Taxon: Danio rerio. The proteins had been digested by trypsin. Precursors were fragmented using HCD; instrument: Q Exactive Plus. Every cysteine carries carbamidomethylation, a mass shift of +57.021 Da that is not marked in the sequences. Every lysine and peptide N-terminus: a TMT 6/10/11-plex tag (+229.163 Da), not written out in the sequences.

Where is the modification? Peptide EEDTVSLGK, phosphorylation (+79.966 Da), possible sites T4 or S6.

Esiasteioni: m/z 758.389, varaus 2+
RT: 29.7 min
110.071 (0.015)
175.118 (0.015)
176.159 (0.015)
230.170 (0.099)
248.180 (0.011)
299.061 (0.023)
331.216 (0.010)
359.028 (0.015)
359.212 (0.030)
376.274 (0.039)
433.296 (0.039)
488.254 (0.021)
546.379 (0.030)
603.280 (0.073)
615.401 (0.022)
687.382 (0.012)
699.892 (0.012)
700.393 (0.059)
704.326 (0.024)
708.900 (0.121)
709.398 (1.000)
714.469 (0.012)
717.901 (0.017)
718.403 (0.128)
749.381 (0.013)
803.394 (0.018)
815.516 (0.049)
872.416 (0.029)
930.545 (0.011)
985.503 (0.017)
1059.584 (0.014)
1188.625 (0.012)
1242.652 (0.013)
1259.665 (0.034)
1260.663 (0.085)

On the basis of b4 at 704.326 and b5 at 803.394, the site that fits is S6, not T4. The modification sits at S6, so the peptide is EEDTVS[Phospho]LGK.

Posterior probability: 0.99
Identified fragments:
| m/z | ion |
|---|---|
| 230.170 | intact tag |
| 331.216 | a1 |
| 359.212 | b1 |
| 376.274 | y1 |
| 433.296 | y2 |
| 488.254 | b2 |
| 546.379 | y3 |
| 603.280 | b3 |
| 615.401 | y4-H3PO4 |
| 704.326 | b4 |
| 709.398 | precursor-H3PO4^2 |
| 714.469 | y5-H3PO4 |
| 749.381 | precursor-H2O^2 |
| 803.394 | b5 |
| 815.516 | y6-H3PO4 |
| 872.416 | b6-H3PO4 |
| 930.545 | y7-H3PO4 |
| 985.503 | b7-H3PO4 |
| 1059.584 | y8-H3PO4 |